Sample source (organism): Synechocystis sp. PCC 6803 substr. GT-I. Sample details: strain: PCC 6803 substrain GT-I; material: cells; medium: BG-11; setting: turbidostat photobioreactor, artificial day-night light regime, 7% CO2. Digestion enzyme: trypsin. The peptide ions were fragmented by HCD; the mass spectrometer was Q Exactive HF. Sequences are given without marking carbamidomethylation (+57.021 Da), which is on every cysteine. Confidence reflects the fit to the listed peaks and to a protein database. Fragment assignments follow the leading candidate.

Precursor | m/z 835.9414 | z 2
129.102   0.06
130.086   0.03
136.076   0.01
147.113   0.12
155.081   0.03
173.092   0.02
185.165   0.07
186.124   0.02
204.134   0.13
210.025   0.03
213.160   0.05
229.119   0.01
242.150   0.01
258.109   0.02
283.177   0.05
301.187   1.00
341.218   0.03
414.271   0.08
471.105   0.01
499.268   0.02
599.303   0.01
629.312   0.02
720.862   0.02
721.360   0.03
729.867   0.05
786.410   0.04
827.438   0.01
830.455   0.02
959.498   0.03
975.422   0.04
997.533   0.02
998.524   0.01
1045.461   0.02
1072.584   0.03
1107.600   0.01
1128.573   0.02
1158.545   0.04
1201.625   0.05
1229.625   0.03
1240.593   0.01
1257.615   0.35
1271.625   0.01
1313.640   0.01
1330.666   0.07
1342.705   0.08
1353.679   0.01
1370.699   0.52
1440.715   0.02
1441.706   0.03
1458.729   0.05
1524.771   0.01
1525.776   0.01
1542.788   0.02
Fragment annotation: {"y(1) +K": 147.11, "y(2) +G": 204.13, "y(3) +P": 301.19, "y(4) +I": 414.27, "y(7) +RME": 830.46, "y(8) +E": 959.50, "y(9) +L": 1072.58, "y(10) +E": 1201.63, "y(11) +E": 1330.67, "y(12) +Q": 1458.73, "y(12)++": 729.87, "y(13)++ +L": 786.41, "b(2) +VL": 213.16, "b(3) +Q": 341.22, "b(5) +EE": 599.30, "b(8) +LER": 997.53, "b(8)++": 499.27, "b(9) +M": 1128.57, "b(10) +E": 1257.62, "b(10)++": 629.31, "b(11) +I": 1370.70, "b(13) +PG": 1524.77, "y(1)-H2O": 129.10, "y(1)-NH3": 130.09, "y(2)-H2O": 186.12, "y(3)-H2O": 283.18, "y(11)-NH3": 1313.64, "y(12)-H2O": 1440.72, "y(12)-NH3": 1441.71, "y(12)-H2O++": 720.86, "y(12)-NH3++": 721.36, "b(10)-NH3": 1240.59, "b(11)-NH3": 1353.68, "a(2)": 185.17, "a(10)": 1229.63, "a(11)": 1342.71, "prec-NH3++": 827.44, "int. PG": 155.08, "int. LQ": 242.15, "int. QE": 258.11, "b(13) isotope": 1525.78}
Peptide: VLQEELERMEIPGK, secure, 99%
Elemental formula: C72H123N19O24S
Monoisotopic mass: 1669.8709 Da
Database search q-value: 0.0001
Organism: Synechocystis sp.
Neutral mass: 1669.868 Da
Order taken from the database: none